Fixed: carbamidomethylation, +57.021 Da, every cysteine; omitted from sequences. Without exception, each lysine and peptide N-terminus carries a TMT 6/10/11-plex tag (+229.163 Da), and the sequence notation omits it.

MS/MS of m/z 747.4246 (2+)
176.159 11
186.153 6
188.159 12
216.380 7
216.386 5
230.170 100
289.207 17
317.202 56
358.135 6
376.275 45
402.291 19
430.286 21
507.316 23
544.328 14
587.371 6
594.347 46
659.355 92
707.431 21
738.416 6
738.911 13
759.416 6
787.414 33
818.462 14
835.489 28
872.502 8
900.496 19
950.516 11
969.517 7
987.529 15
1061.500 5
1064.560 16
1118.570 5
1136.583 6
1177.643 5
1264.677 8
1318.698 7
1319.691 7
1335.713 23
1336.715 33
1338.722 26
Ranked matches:
#1 SINDQLSMK (99%)
Precursor mass error: +1.4 ppm
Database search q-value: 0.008
Protein match: Paramyosin (A0A286QYA2)
Location: 789-797
Labelled peaks:
176.159 11 unassigned
186.153 6 unassigned
188.159 12 unassigned
216.380 7 unassigned
216.386 5 unassigned
230.170 100 intact tag
289.207 17 a1
317.202 56 b1
358.135 6 internal NDQ
376.275 45 y1
402.291 19 a2
430.286 21 b2
507.316 23 y2
544.328 14 b3
587.371 6 unassigned
594.347 46 y3
659.355 92 b4
707.431 21 y4
738.416 6 parent-H2O²⁺
738.911 13 parent-NH3²⁺
759.416 6 a5
787.414 33 b5
818.462 14 y5-NH3
835.489 28 y5
872.502 8 a6
900.496 19 b6
950.516 11 y6
969.517 7 b7-H2O
987.529 15 b7
1061.500 5 unassigned
1064.560 16 y7
1118.570 5 b8
1136.583 6 unassigned
1177.643 5 y8
1264.677 8 unassigned
1318.698 7 unassigned
1319.691 7 unassigned
1335.713 23 unassigned
1336.715 33 unassigned
1338.722 26 unassigned

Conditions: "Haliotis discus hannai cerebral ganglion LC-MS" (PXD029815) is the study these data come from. The sample was obtained from Haliotis discus hannai. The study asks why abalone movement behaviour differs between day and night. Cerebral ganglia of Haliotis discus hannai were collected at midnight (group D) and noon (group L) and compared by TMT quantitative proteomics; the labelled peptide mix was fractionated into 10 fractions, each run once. Sample details: run type: fraction series; material: cerebral ganglion; time of day: 00:00 (group D) and 12:00 (group L) mixed in TMT set. The proteins had been digested by trypsin. The mass spectrometer used was LTQ FT, with HCD as the fragmentation method.